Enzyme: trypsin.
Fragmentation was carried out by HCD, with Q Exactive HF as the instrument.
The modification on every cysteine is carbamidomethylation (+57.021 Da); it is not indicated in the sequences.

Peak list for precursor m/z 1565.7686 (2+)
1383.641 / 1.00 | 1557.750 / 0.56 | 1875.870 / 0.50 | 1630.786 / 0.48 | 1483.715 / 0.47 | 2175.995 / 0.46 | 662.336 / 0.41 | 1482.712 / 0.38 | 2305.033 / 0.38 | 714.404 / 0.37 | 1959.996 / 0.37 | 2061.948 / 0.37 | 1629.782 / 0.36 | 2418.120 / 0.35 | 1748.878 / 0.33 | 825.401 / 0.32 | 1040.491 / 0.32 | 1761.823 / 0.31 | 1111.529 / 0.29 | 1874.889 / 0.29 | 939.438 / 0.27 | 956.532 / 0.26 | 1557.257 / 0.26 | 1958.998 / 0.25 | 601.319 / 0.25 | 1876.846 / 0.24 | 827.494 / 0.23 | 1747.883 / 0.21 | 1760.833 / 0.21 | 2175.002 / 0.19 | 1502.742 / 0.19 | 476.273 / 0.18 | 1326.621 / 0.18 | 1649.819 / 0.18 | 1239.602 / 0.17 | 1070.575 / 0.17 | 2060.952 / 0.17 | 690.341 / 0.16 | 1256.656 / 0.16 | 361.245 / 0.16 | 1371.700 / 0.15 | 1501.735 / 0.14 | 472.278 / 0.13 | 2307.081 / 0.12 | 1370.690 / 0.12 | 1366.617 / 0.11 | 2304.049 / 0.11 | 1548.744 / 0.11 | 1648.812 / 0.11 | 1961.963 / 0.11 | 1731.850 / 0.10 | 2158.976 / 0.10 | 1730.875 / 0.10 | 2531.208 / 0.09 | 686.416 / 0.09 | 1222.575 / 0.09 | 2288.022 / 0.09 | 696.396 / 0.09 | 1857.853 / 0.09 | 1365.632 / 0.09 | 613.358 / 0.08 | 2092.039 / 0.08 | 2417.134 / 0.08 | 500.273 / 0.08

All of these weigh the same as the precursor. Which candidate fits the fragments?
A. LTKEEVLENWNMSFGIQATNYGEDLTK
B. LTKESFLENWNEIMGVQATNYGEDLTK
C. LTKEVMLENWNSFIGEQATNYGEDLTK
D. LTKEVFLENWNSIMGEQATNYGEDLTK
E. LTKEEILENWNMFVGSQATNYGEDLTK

Answer: E
Count the b and y ions that match: 10 for A, 9 for B, 9 for C, 9 for D and 29 for E.

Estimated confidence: confident, 99%
Fragment annotation: 361.245: y3; 472.278: b4; 476.273: y4; 500.273: int(KEEI); 601.319: b5; 662.336: y6; 696.396: b6-H2O; 714.404: b6; 825.401: y7; 827.494: b7; 939.438: y8; 956.532: b8; 1040.491: y9; 1070.575: b9; 1111.529: y10; 1222.575: y11-NH3; 1239.602: y11; 1256.656: b10; 1326.621: y12; 1365.632: y13-H2O; 1366.617: y13-NH3; 1370.690: b11; 1371.700: b11 M+1; 1383.641: y13; 1482.712: y14; 1483.715: b12-H2O; 1501.735: b12; 1502.742: b12 M+1; 1557.257: prec-NH3++; 1557.750: prec-NH3++ M+1; 1629.782: y15; 1630.786: b13-H2O; 1648.812: b13; 1649.819: b13 M+1; 1730.875: b14-NH3; 1747.883: b14; 1748.878: b14 M+1; 1760.833: y16; 1761.823: y16 M+1; 1857.853: y17-NH3; 1874.889: y17; 2060.952: y18; 2061.948: y18 M+1; 2175.002: y19; 2175.995: y19 M+1; 2304.049: y20; 2417.134: y21